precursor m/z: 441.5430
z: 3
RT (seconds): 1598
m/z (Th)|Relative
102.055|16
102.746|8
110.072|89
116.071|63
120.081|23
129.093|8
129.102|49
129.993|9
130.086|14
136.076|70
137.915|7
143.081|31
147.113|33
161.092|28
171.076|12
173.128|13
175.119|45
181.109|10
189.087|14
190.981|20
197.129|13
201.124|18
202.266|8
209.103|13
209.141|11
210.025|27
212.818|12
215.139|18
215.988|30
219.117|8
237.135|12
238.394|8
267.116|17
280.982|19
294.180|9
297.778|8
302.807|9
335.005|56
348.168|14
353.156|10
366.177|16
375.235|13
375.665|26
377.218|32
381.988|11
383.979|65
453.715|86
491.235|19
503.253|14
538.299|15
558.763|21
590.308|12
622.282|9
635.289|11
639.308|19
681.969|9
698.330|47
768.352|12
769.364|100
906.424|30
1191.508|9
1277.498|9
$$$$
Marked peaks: y1 at 175.119, y3 at 375.235, y4 at 538.299, y5 at 698.330, y6 at 769.364, y7 at 906.424, y7^2 at 453.715, y8^2 at 503.253, b2 at 189.087, y9-18^2 at 558.763, b2-18 at 171.076, a2 at 161.092, internal-EVH-18 at 348.168, internal-EVH at 366.177, imm(E) at 102.055, imm(H) at 110.072, imm(Y) at 136.076
Best candidate: STEVHAC(cam)YTVR
Certainty: 99%
Could also be: -
Chemical formula: C55H87N17O19S
Monoisotopic mass: 1321.6085 Da
Error: -1.0 ppm
Intensity explained: 43%
Cleavages seen: 8 of 10
Observed mass: 1321.607 Da
Order taken from the database: S1-T2, T9-V10

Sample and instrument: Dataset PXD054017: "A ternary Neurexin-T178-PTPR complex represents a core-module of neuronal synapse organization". The study covers Mus musculus and Rattus norvegicus. Digestion enzyme: trypsin.